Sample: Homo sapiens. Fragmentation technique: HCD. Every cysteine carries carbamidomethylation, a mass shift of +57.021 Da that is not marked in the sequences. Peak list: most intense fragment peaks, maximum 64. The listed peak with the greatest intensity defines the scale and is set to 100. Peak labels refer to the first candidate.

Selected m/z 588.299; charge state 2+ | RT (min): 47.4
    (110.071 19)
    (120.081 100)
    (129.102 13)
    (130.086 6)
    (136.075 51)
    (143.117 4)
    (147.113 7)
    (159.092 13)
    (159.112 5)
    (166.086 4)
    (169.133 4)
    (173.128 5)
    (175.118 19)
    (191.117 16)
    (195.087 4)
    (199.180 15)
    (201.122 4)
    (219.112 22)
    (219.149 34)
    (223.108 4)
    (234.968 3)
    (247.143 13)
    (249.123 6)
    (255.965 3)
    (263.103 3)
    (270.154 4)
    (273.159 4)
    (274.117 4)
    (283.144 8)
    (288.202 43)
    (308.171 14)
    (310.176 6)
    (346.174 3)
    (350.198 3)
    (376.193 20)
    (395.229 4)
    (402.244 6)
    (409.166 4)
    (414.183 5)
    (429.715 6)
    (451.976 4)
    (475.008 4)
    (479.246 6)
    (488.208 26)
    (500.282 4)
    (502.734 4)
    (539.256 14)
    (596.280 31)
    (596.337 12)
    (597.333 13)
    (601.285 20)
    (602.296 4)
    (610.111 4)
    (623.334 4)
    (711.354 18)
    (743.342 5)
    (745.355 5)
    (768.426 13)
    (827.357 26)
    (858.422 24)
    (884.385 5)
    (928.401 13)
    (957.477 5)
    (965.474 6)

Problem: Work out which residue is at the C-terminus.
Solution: R (arginine).

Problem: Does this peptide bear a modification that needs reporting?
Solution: No modifications to list.

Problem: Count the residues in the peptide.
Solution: Residues: 11.

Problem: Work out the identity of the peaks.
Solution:
175.118,y1 +R
288.202,y2 +I
402.244,y4 +GG
270.154,y5++ +H
711.354,y7 +DG
858.422,y8 +F
429.715,y8++
957.477,y9 +V
479.246,y9++
219.112,b2 +FA
191.117,a2
110.071,Imm-H
120.081,Imm-F

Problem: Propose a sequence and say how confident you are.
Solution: FAVFDGHGGIR
Reliability: 99%

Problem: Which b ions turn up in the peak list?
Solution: b2.

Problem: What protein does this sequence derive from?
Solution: Integrin-linked kinase-associated serine/threonine phosphatase 2C (ILKAP, Q9H0C8), residues 148 to 158.

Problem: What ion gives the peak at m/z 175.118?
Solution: m/z 175.118 is y1: the last residue (R), charge 1+.

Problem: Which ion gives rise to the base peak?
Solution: At m/z 120.081 the ion is Imm-F, which denotes the immonium ion of phenylalanine.